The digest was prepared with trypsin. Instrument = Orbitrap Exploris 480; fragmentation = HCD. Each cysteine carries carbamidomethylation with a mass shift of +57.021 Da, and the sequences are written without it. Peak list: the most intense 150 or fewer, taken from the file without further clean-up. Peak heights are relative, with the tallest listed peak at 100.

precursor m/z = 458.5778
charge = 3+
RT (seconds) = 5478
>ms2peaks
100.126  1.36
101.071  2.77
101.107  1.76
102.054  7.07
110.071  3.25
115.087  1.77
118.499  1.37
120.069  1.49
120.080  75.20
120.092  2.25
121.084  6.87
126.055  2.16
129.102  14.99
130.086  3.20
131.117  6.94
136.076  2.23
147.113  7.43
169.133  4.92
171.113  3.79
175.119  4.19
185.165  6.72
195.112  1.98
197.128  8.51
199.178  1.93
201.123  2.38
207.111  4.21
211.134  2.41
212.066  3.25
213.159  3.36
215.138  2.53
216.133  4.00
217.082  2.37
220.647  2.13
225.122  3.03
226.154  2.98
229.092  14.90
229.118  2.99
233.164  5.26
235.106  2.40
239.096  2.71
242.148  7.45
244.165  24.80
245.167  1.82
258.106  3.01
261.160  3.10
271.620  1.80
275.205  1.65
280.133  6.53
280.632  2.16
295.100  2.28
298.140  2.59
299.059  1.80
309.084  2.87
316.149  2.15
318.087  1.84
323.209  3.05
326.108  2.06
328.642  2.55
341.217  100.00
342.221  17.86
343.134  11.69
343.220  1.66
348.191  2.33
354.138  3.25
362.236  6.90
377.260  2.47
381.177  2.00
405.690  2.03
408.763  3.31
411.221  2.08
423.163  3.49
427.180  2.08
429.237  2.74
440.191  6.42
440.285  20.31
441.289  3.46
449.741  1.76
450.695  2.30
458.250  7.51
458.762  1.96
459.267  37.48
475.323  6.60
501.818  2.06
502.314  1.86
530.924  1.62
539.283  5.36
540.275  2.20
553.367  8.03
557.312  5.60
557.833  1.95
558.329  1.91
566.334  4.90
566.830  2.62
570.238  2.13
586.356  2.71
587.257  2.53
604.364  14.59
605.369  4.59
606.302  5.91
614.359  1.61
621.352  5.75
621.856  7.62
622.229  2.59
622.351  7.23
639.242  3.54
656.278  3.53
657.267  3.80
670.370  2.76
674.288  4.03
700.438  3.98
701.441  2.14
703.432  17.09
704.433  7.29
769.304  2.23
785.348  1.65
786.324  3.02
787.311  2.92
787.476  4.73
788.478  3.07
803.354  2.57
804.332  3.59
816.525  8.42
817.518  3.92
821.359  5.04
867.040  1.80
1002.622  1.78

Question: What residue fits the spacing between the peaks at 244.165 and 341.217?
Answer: They sit 97.052 apart, and that matches proline (P) (residue mass 97.053).

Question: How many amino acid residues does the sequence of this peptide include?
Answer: 12 residues long.

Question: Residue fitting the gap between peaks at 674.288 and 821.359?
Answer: The peaks are 147.071 apart, matching phenylalanine (F) with residue mass 147.068.

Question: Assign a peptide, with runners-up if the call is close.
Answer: {"NNNPFSFLVPPK": "99%"}

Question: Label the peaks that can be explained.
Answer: 101.107 = Imm-K, 120.080 = Imm-F, 121.084 = Imm-F+i, 129.102 = y1-18, 130.086 = y1-17, 147.113 = y1, 169.133 = int VP-28, 171.113 = y3^2, 185.165 = int LV-28, 195.112 = int PP, 197.128 = int VP, 207.111 = int FS-28, 212.066 = b2-17, 213.159 = int LV, 220.647 = y4^2, 226.154 = y2-18, 229.092 = b2, 233.164 = int FL-28, 235.106 = int FS, 244.165 = y2, 245.167 = y2+i, 261.160 = int FL, 323.209 = y3-18, 326.108 = b3-17, 341.217 = y3, 342.221 = y3+i, 343.134 = b3, 348.191 = int SFL, 423.163 = b4-17, 440.191 = b4, 440.285 = y4, 441.289 = y4+i, 553.367 = y5, 570.238 = b5-17, 587.257 = b5, 656.278 = b6-18, 657.267 = b6-17, 674.288 = b6, 700.438 = y6, 701.441 = y6+i, 787.476 = y7, 788.478 = y7+i, 803.354 = b7-18, 804.332 = b7-17, 821.359 = b7
Probable co-eluting peptide: LQESVIVEISKK (3+, m/z 458.27): 242.148 = b2, 362.236 = y3, 475.323 = y4, 604.364 = y5, 703.432 = y6, 1002.622 = y9